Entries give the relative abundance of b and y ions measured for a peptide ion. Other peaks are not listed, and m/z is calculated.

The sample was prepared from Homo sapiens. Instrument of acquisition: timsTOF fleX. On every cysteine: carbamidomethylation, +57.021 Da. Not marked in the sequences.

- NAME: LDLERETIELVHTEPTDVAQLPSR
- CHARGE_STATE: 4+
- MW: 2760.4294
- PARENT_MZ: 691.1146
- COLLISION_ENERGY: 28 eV
MZ	Relative intensity	assignment
359.204	100	y3
472.288	64	y4
550.285	49	b9^2
600.346	63	y5
606.827	31	b10^2
657.338	43	y12^2
671.383	48	y6
770.452	34	y7
839.936	56	b14^2
885.479	40	y8
938.986	38	b16^2
996.500	50	b17^2
1046.034	46	b18^2
1081.552	40	b19^2
1145.582	56	b20^2
1146.103	32	y20^2
1212.647	38	b10
1311.715	26	b11
END

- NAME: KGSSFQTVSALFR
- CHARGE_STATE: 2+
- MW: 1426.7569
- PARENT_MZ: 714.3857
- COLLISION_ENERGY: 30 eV
MZ	Relative intensity	assignment
360.188	6	b4
435.271	52	y3
507.256	51	b5
593.341	31	y5
635.315	31	b6
692.409	100	y6
793.457	29	y7
835.431	32	b8
921.515	29	y8
993.500	19	b10
1068.584	28	y9
1106.584	40	b11
1155.616	49	y10
1242.648	8	y11
1299.669	31	y12
END

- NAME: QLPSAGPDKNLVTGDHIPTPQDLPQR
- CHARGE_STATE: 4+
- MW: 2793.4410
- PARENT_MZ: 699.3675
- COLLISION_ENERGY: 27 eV
MZ	Relative intensity	assignment
513.314	100	y4
526.280	82	y9^2
787.900	81	y14^2
837.434	91	y15^2
853.453	38	y7
872.455	11	b17^2
1008.511	39	b10
1051.553	49	y9
END

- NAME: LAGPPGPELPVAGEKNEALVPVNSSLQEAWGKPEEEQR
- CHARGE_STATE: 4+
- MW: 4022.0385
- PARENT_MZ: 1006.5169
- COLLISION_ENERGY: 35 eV
MZ	Relative intensity	assignment
579.781	10	y9^2
787.358	100	y6
828.933	56	b17^2
970.528	50	b20^2
993.979	62	y17^2
1028.578	43	b11
1042.506	70	y18^2
1229.591	38	y10
1462.723	9	y26^2
END